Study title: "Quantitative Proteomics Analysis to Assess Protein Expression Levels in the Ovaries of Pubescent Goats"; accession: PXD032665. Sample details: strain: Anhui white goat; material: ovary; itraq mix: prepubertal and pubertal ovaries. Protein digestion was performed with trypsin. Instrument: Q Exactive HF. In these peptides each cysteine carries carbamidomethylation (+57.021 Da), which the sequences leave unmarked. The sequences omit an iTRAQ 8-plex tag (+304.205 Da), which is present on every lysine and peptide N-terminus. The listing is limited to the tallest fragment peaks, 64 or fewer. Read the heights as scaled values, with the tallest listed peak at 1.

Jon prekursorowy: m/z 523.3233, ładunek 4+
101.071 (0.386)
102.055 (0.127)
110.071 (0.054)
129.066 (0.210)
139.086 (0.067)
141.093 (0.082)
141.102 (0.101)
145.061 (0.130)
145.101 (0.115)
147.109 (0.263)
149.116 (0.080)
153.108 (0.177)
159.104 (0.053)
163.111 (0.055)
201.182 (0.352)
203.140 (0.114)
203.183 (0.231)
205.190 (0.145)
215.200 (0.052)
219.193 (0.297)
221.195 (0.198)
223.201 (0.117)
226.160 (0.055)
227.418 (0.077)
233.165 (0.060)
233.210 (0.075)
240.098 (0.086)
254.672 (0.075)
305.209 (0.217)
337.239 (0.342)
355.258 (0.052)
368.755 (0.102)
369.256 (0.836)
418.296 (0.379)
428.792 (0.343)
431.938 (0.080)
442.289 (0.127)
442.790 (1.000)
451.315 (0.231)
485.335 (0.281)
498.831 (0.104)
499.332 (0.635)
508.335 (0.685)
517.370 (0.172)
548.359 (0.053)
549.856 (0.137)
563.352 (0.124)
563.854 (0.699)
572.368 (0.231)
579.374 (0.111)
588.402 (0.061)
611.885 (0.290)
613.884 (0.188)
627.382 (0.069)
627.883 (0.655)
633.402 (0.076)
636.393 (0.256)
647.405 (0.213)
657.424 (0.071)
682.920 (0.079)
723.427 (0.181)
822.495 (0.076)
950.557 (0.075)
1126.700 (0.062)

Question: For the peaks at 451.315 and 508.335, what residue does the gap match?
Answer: Here the gap is 57.020, a match for glycine (G) with its residue mass of 57.021.

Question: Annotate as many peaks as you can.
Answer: 451.315 y1 +K, 226.160 y1++, 508.335 y2 +G, 254.672 y2++, 579.374 y3 +A, 636.393 y4 +G, 723.427 y5 +S, 369.256 b1++ +K, 442.790 b2++ +F, 499.332 b3++ +L, 1126.700 b4 +E, 563.854 b4++, 627.883 b5++ +Q, 129.066 internal GA, 145.061 internal SG, 101.071 imm(Q), 102.055 imm(E), 305.209 tag ion

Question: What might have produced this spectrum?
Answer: KFLEQLSGAGK (prob. 0.99)